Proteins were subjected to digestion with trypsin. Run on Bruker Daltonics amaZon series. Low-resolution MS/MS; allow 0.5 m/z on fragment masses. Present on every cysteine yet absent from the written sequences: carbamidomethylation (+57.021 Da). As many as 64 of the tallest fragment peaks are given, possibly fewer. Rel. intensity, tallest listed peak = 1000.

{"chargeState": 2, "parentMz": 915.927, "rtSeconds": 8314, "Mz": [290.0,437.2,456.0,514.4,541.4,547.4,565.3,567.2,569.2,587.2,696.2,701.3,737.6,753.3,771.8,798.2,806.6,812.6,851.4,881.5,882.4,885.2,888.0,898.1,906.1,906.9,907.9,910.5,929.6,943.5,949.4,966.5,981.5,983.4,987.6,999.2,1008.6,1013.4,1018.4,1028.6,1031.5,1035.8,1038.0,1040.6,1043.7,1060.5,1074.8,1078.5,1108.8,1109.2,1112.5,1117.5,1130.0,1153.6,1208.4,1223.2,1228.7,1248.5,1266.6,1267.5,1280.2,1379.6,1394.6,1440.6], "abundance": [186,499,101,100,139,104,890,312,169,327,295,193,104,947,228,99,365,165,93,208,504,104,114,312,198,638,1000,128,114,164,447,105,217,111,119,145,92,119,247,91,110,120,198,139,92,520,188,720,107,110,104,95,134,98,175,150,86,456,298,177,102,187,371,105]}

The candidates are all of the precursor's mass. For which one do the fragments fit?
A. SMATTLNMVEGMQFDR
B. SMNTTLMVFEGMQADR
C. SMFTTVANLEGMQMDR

A

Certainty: almost certain, 99%
Peak annotations: b3 or y2 = 290.0, y3 = 437.2, y4 = 565.3, b6-H2O = 587.2, y5 = 696.2, b7-H2O = 701.3, y6 = 753.3, y7 = 882.4, precursor-H2O²⁺ = 906.9, b9 = 949.4, y8 = 981.5, b10-H2O = 1060.5, b10 = 1078.5, y9 = 1112.5, b11-H2O = 1117.5, b12-H2O = 1248.5, b12 = 1266.6, b12+i = 1267.5, b13 = 1394.6, y12 = 1440.6